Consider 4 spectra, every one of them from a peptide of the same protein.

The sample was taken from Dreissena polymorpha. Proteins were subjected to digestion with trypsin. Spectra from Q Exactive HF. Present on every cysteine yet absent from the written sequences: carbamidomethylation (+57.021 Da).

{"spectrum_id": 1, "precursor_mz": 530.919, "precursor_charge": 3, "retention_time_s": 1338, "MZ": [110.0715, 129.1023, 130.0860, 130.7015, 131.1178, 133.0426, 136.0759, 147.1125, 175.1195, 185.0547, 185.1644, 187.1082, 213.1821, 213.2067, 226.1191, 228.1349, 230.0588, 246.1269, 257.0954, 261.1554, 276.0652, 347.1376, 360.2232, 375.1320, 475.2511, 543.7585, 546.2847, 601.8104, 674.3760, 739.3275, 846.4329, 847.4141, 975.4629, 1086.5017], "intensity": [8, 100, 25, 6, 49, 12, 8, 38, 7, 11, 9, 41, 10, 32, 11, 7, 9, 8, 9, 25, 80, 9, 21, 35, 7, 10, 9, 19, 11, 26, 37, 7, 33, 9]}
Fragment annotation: y1-H2O 129.1023, y1-NH3 130.0860, immonium C(cam) 133.0426, y1 147.1125, a2 246.1269, y2 261.1554, y3 360.2232, int CDV 375.1320, y4 475.2511, y10-NH3++ 543.7585, y5 546.2847, y11++ 601.8104, y6 674.3760, y13++ 739.3275, y8 846.4329, y9 975.4629, y10-NH3 1086.5017
Best hit: ICDVQEGDKADVNK (prob. 0.99)

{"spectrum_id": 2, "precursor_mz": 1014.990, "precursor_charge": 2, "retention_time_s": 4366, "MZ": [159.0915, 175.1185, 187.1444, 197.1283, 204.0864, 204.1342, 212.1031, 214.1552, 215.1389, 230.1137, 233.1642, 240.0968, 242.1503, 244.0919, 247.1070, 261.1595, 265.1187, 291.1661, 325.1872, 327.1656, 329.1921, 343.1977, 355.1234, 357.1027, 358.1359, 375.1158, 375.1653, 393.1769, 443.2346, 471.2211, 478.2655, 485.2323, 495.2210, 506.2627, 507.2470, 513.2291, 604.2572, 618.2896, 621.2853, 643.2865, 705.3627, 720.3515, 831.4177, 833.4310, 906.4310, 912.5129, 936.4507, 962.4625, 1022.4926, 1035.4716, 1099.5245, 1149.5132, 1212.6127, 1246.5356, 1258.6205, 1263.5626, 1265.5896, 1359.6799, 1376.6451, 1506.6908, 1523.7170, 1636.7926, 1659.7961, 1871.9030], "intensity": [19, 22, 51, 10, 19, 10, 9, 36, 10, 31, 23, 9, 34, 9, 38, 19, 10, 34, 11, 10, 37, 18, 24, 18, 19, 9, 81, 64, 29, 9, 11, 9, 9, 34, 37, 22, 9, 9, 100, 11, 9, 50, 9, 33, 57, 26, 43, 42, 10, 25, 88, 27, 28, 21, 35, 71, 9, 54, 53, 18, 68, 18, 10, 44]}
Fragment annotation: immonium W 159.0915, y2 204.1342, int TQ-H2O 212.1031, int QI-CO 214.1552, int TQ 230.1137, int IF-CO 233.1642, int QI 242.1503, int NE 244.0919, b2-H2O 247.1070, int IF 261.1595, b2 265.1187, y3 291.1661, int TQI-H2O 325.1872, int TQI 343.1977, int NNE 358.1359, b3-H2O 375.1653, b3 393.1769, int INNE 471.2211, a4 478.2655, b4 506.2627, y5 507.2470, y6-NH3 604.2572, y6 621.2853, y7 720.3515, y8 906.4310, y9 1035.4716, y10 1149.5132, y11-NH3 1246.5356, y11 1263.5626, y12 1376.6451, y13-NH3 1506.6908, y13 1523.7170, y14 1636.7926
Best hit: YTQIFINNEWVNSESGK (prob. 0.99)

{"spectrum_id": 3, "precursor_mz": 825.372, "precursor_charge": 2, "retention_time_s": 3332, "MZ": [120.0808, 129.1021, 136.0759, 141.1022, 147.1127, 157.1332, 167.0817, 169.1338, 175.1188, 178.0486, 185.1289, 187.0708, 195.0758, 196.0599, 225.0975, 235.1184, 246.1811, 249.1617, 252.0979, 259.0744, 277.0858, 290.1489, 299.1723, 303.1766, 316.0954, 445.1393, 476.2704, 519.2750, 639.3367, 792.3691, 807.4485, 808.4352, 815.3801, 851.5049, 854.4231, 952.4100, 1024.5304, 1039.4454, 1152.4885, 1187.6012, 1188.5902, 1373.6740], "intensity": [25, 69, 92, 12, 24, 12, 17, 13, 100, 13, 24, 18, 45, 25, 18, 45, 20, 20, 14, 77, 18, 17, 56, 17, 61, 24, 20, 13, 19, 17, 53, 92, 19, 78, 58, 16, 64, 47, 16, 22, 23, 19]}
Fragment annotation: y1-H2O 129.1021, immonium Y 136.0759, y1 147.1127, y2 246.1811, b2-H2O 259.0744, b2 277.0858, b3-H2O 316.0954, b4-H2O 445.1393, y4 476.2704, y5 639.3367, y7 854.4231, y9 1024.5304, y10 1187.6012, y12 1373.6740
Best hit: EM(+15.99)GEYGLSQYTEVK (prob. 0.99)

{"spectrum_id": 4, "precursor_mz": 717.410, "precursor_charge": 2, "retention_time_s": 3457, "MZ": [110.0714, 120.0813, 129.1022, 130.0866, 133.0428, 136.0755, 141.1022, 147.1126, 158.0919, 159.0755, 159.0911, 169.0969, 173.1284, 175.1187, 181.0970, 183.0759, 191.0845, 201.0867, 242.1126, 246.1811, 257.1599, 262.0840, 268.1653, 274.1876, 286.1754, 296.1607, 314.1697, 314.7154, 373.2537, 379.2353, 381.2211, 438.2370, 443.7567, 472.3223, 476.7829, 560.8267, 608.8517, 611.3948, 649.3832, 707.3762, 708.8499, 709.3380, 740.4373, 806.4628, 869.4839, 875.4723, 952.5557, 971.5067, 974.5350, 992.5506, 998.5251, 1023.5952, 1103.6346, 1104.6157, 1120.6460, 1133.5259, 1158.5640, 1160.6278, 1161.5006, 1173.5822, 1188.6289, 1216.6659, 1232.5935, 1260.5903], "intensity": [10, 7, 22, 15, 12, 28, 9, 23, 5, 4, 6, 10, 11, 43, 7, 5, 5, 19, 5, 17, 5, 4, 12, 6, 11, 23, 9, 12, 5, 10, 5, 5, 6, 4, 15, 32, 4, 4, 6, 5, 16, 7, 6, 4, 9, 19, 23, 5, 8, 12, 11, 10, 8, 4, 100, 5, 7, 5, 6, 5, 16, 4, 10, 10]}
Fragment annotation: y1-H2O 129.1022, y1-NH3 130.0866, int PA-CO 141.1022, y1 147.1126, int PA 169.0969, b2-H2O 183.0759, b2 201.0867, y2 246.1811, a3 286.1754, b3-H2O 296.1607, b3 314.1697, int IPAP 379.2353, y8++ 476.7829, y10++ 560.8267, y11-NH3++ 608.8517, y8 952.5557, y9 1023.5952, y10 1120.6460, b11 1188.6289
Best hit: (+42.01)-ASIPAPIRNPEVK (prob. 0.99)

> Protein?
Aldehyde dehydrogenase (DPMN_143499, A0A9D4GH85).

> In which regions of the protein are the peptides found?
ASIPAPIRNPEVK (2-14), YTQIFINNEWVNSESGK (15-31), ICDVQEGDKADVNK (44-57), EMGEYGLSQYTEVK (472-485).

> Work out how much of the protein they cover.
Together they cover 58 out of 495 residues (12%).